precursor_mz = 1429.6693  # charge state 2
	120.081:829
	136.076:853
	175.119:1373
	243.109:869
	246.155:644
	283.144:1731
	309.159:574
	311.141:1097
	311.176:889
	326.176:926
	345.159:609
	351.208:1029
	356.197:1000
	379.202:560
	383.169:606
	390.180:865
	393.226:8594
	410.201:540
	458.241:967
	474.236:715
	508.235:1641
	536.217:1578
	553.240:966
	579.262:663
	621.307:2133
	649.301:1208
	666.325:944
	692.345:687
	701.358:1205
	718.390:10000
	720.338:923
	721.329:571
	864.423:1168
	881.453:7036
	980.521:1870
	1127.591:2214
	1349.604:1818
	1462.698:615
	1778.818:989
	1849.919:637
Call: YFAGNLASGGAAGATSLC[Cysteinyl]FVYPLDFAR
Match probability: 0.90
Formula: C129H188N32O38S2; Theoretical neutral mass: 2857.3204 Da; Precursor error: +1.3 ppm; Matched intensity: 77%; Precursor neutral mass: 2857.324 Da; Residues the ladder does not order: Y1-F2, A3-N5, A7-A12, G13-S16, P22-D24
Identified fragments:
	120.081:829 (imm(F))
	136.076:853 (imm(Y))
	175.119:1373 (y1)
	243.109:869 (internal AGN)
	246.155:644 (y2)
	283.144:1731 (a2)
	309.159:574 (n/a)
	311.141:1097 (b2)
	311.176:889 (n/a)
	326.176:926 (n/a)
	345.159:609 (n/a)
	351.208:1029 (n/a)
	356.197:1000 (n/a)
	379.202:560 (n/a)
	383.169:606 (n/a)
	390.180:865 (internal FAGN)
	393.226:8594 (y3)
	410.201:540 (n/a)
	458.241:967 (n/a)
	474.236:715 (n/a)
	508.235:1641 (n/a)
	536.217:1578 (b5-NH3)
	553.240:966 (b5)
	579.262:663 (n/a)
	621.307:2133 (n/a)
	649.301:1208 (b6-NH3)
	666.325:944 (b6)
	692.345:687 (n/a)
	701.358:1205 (y6-NH3)
	718.390:10000 (y6)
	720.338:923 (b7-NH3)
	721.329:571 (n/a)
	864.423:1168 (y7-NH3)
	881.453:7036 (y7)
	980.521:1870 (y8)
	1127.591:2214 (y9)
	1349.604:1818 (y10)
	1462.698:615 (y11)
	1778.818:989 (y15)
	1849.919:637 (n/a)

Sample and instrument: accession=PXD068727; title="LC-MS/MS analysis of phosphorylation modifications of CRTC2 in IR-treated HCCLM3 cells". The sample was sourced from Homo sapiens. Recorded for this sample: strain: HCCLM3; material: cells; treatment: ionizing irradiation; extract: CRTC2 pull-down, tryptic digest. Cleavage enzyme: trypsin. Spectra were recorded on Orbitrap Eclipse using HCD fragmentation.